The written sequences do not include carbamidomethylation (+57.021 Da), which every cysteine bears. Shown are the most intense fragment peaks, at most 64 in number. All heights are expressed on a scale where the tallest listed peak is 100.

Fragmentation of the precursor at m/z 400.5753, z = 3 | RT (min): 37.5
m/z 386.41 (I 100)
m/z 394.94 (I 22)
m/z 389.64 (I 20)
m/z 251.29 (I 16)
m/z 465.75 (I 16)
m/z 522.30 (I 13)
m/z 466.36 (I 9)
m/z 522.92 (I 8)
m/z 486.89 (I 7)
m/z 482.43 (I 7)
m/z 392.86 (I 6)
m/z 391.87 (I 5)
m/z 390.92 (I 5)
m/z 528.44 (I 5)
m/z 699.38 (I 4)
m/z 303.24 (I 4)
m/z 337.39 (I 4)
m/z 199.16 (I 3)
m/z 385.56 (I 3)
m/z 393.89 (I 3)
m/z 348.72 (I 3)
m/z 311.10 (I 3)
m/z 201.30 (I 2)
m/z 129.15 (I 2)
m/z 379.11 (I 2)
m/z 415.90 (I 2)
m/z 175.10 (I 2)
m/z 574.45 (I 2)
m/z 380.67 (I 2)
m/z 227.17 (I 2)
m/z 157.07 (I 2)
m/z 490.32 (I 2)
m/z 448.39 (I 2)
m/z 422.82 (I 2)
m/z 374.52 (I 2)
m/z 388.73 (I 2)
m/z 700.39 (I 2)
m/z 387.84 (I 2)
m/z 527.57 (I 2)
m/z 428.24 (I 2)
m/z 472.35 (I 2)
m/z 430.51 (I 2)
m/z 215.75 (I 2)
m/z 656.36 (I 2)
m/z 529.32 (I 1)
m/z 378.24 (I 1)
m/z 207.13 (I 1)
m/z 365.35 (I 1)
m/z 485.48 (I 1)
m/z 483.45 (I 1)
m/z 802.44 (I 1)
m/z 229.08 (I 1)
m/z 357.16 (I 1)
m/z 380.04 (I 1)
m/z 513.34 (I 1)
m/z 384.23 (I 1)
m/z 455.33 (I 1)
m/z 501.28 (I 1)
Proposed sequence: [+43.0058]-LIKEGDVVKR, 85%; or something unlisted, 15%
Monoisotopic mass: 1198.7034 Da
Intensity explained: 26%
Backbone bonds with an ion: 6 of 9
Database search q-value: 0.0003
Organism: Mus musculus
Precursor neutral mass: 1198.704 Da
Order taken from the database: K3-E4, G5-D6
Assignments:
129.15	a(1)
175.10	y(1)
251.29	y(4)++
303.24	y(2)
337.39	y(6)++
394.94	parent-H2O+++
465.75	y(8)++
522.30	y(9)++
699.38	b(6)
700.39	b(6) isotope

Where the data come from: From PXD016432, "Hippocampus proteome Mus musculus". Species of origin: Mus musculus. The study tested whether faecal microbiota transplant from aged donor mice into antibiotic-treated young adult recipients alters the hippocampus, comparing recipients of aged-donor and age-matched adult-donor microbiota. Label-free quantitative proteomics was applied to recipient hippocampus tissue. The digest was prepared with trypsin. Which instrument and fragmentation? Orbitrap Fusion ETD and CID. Fragments were measured at unit resolution, so match them within 0.5 m/z.